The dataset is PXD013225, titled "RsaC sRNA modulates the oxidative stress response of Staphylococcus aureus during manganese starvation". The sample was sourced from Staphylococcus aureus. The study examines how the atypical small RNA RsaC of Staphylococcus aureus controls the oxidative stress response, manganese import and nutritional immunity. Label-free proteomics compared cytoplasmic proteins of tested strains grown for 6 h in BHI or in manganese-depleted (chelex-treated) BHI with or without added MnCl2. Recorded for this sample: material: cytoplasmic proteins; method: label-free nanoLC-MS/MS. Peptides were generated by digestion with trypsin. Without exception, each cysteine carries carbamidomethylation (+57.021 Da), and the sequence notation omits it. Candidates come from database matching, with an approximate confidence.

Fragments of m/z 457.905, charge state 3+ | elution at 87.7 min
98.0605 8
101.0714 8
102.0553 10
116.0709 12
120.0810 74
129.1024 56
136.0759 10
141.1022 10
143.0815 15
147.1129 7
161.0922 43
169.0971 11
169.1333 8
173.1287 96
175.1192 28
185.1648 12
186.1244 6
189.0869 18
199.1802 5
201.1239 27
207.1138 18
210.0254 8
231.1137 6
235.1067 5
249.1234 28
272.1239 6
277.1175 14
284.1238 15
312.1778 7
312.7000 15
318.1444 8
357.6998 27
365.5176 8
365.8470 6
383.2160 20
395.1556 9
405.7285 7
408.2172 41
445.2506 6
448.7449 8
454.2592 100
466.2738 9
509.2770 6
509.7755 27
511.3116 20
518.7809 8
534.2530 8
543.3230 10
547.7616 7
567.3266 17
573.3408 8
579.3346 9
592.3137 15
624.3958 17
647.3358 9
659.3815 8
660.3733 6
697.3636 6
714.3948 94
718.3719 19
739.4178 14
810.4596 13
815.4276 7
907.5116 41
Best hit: TSFEPADLKAHR
P(correct): 99%
Modifications: none; Chemical formula: C60H94N18O19; Calculated monoisotopic mass: 1370.6943 Da; Share of listed intensity explained: 42%; Cleavages seen: 10 of 11
Interpreted peaks: {"y8^2+": 454.26, "Imm-F": 120.08, "a2": 161.09, "y8": 907.51, "y1": 175.12, "y9-H2O^2+": 509.78, "y3": 383.22, "y4": 511.31, "b2": 189.09, "y5": 624.40, "y5^2+": 312.70, "int. PAD": 284.12, "y10^2+": 592.31, "y6": 739.42, "y7": 810.46, "Imm-E": 102.06, "y9^2+": 518.78, "b3-H2O": 318.14, "y2": 312.18, "y7^2+": 405.73, "y8-H2O^2+": 445.25}